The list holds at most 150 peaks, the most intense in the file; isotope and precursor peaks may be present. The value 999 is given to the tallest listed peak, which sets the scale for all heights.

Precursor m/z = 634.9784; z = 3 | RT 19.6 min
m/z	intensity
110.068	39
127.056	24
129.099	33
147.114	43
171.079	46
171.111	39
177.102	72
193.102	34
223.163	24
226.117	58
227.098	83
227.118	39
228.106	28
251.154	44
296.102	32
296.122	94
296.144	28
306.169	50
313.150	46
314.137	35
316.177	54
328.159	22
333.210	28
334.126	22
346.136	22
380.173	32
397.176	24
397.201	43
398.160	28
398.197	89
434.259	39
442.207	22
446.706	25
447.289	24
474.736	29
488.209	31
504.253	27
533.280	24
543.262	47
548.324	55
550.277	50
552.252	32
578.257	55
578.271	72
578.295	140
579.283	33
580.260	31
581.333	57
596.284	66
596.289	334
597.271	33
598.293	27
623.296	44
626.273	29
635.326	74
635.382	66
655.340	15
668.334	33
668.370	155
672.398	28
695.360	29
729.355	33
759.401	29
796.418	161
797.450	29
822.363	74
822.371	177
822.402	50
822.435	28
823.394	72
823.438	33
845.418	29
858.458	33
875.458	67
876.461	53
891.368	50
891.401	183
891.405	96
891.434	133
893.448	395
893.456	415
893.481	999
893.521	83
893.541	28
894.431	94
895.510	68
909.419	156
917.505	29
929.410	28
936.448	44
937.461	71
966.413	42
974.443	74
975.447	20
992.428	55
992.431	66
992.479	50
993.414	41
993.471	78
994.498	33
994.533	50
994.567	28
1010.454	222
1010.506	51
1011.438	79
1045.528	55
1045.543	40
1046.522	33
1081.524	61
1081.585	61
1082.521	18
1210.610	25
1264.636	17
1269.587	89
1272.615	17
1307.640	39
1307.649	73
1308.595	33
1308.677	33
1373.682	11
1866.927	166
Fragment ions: a1 = 110.068, y1-H2O = 129.099, y1 = 147.114, a2 = 223.163, b2 = 251.154, internal-PES-H2O = 296.122, internal-PQS = 313.150, internal-PES = 314.137, y3-NH3 = 316.177, y3 = 333.210, b3-H2O = 380.173, b3 = 398.197, y4 = 434.259, b5-H2O = 578.271, b5-H2O isotope = 579.283, y5 = 581.333, b5 = 596.284, y11-NH3^2+ = 597.271, y6 = 668.370, y7 = 796.418, b7 = 822.371, b8-CH4SO = 845.418, y8-H2O = 875.458, y8-H2O isotope = 876.461, b8-H2O = 891.405, y8 = 893.481, b8 = 909.419, b9-H2O = 992.431, y9 = 994.533, b9 = 1010.454, y10 = 1081.524, y10 isotope = 1082.521, y11 = 1210.610, y12 = 1307.649
Shortlist:
1) HIM[Oxidation]PTPESTPQSFTSVK - 99%
Mods: oxidation on M3
Elemental formula: C83H131N21O28S
Precursor mass error: -3.1 ppm
Explained intensity: 39%
Bond coverage: 13 of 16
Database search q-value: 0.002
Measured neutral mass: 1901.913 Da
Order not fixed by the main ion series: H1-I2, P4-T5, S15-V16

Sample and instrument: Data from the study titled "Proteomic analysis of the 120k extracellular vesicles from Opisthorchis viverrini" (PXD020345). The sample material stems from Opisthorchis viverrini. The study characterises the proteome of purified 120k extracellular vesicles secreted by adult Opisthorchis viverrini liver flukes. The vesicles were split by sequential extraction into surface peptides released by trypsin shaving, intravesicular cargo proteins and membrane proteins. Cargo and membrane proteins were each run on a gel and cut into five slices. Sample conditions: material: 120k extracellular vesicles from adult worm excretory/secretory products; medium: RPMI 1640 with 1% glucose; extract: intravesicular cargo proteins (sonication release); fraction: gel slice 5. Cleavage enzyme: trypsin. The measurements were made on TripleTOF 6600.